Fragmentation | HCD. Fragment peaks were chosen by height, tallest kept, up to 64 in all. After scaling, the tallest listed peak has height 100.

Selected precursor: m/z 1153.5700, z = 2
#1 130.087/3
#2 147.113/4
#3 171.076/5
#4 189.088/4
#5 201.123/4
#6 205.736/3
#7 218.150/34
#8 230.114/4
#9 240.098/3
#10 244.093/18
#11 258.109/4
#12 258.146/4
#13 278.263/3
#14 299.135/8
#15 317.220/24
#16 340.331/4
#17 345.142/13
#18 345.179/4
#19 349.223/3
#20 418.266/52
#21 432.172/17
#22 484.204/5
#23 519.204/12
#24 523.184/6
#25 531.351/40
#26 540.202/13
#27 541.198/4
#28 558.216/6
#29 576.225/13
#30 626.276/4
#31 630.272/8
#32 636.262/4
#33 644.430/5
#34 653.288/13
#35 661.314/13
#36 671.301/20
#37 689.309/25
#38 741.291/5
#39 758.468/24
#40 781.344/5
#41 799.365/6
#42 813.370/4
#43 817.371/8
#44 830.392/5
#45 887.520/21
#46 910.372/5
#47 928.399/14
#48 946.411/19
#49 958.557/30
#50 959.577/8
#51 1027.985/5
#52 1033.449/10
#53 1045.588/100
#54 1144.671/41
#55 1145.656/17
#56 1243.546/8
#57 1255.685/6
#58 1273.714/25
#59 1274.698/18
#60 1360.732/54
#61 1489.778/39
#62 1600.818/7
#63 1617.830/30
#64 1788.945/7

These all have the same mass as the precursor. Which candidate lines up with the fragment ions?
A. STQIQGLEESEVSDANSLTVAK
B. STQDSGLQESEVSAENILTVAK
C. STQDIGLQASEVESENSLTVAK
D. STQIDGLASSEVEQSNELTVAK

STQDSGLQESEVSAENILTVAK, listed as B.

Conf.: very high, 99%
Marked peaks: 130.087 = y1-NH3; 147.113 = y1; 171.076 = b2-H2O; 189.088 = b2; 201.123 = y2-NH3; 218.150 = y2; 230.114 = internal TQ; 240.098 = internal QE-H2O; 244.093 = internal QD; 258.109 = internal QE; 258.146 = internal SGL; 299.135 = b3-H2O; 317.220 = y3; 345.142 = internal TQD; 418.266 = y4; 432.172 = b4; 519.204 = b5; 531.351 = y5; 558.216 = b6-H2O; 576.225 = b6; 644.430 = y6; 661.314 = a7; 671.301 = b7-H2O; 689.309 = b7; 758.468 = y7; 799.365 = b8-H2O; 817.371 = b8; 887.520 = y8; 928.399 = b9-H2O; 946.411 = b9; 958.557 = y9; 1033.449 = b10; 1045.588 = y10; 1144.671 = y11; 1243.546 = b12-H2O; 1255.685 = y12-H2O; 1273.714 = y12; 1360.732 = y13; 1489.778 = y14; 1600.818 = y15-NH3; 1617.830 = y15